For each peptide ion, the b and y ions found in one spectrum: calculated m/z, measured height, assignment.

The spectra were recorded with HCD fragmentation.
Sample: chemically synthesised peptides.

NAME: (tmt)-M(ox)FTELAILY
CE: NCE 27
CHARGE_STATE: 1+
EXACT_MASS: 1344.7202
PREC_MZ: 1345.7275
m/z,intensité,attribution
377.206,4,b1
524.274,4,b2
625.322,5,b3
754.364,18,b4
867.448,35,b5
938.485,74,b6
1051.570,100,b7
1164.654,64,b8

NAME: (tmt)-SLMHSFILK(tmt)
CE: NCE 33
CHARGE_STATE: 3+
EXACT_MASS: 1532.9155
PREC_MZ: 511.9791
m/z,intensité,attribution
301.726,1,y3 2+
349.696,42,b4 2+
376.276,50,y1
393.212,67,b5 2+
466.747,20,b6 2+
487.305,4,y6 2+
489.360,100,y2
523.289,9,b7 2+
561.327,26,b3
579.831,1,b8 2+
602.444,49,y3
698.386,5,b4
749.512,36,y4
785.418,1,b5
836.544,16,y5

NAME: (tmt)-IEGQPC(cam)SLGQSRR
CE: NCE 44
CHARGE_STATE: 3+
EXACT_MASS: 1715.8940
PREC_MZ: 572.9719
m/z,intensité,attribution
166.114,2,y2 2+
175.119,74,y1
209.630,2,y3 2+
302.170,6,y5 2+
331.220,3,y2
343.254,50,b1
358.712,6,y6 2+
402.228,9,y7 2+
418.252,3,y3
472.297,58,b2
482.243,2,y8 2+
529.318,65,b3
530.769,21,y9 2+
603.332,10,y5
623.309,11,y11 2+
657.377,100,b4
687.831,6,y12 2+
716.416,4,y6
754.430,2,b5
771.898,4,b12 2+
803.448,4,y7
914.460,2,b6
963.479,2,y8
1001.492,4,b7
1060.532,4,y9

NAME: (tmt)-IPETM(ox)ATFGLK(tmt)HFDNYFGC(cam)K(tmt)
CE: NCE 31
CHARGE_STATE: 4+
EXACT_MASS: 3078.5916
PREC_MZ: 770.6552
m/z,intensité,attribution
268.657,7,y2 2+
343.254,43,b1
370.702,9,y4 2+
376.276,34,y1
536.306,22,y2
569.350,9,b3
593.328,100,y3
601.008,22,b12 3+
648.678,9,y12 3+
650.030,15,b13 3+
670.397,20,b4
688.373,27,b14 3+
708.832,16,y9 2+
726.387,27,b15 3+
731.384,14,y14 3+
740.396,74,y4
780.741,55,b16 3+
817.433,10,b5
829.764,22,b17 3+
832.478,22,b11 2+
887.461,27,y10 2+
888.470,17,b6
901.008,8,b12 2+
944.003,7,y11 2+
972.514,45,y12 2+
974.542,17,b13 2+
989.518,21,b7
1017.503,27,y6
1046.048,33,y13 2+
1096.572,20,y14 2+
1132.090,12,y15 2+
1132.529,35,y7
1279.598,13,y8
1416.657,7,y9

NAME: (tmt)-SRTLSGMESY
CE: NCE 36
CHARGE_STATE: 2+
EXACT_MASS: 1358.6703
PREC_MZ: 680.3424
m/z,intensité,attribution
182.081,60,y1
269.113,40,y2
317.202,4,b1
387.737,5,b5 2+
398.156,3,y3
416.248,24,b6 2+
473.303,5,b2
481.768,28,b7 2+
546.289,100,b8 2+
574.351,3,b3
589.805,42,b9 2+
687.435,3,b4
774.467,5,b5
831.489,25,b6
962.529,21,b7
1043.483,3,y9
1091.572,26,b8
1178.604,5,b9

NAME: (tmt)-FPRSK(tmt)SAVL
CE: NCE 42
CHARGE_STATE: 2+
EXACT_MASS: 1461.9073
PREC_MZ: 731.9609
m/z,intensité,attribution
132.102,2,y1
231.170,13,y2
377.239,100,b1
474.291,5,b2
537.845,6,b5 2+
543.845,22,y8 2+
581.361,25,b6 2+
616.879,38,b7 2+
630.393,16,b3
666.414,21,b8 2+
717.424,13,b4
746.497,10,y5
833.529,19,y6
1086.683,24,y8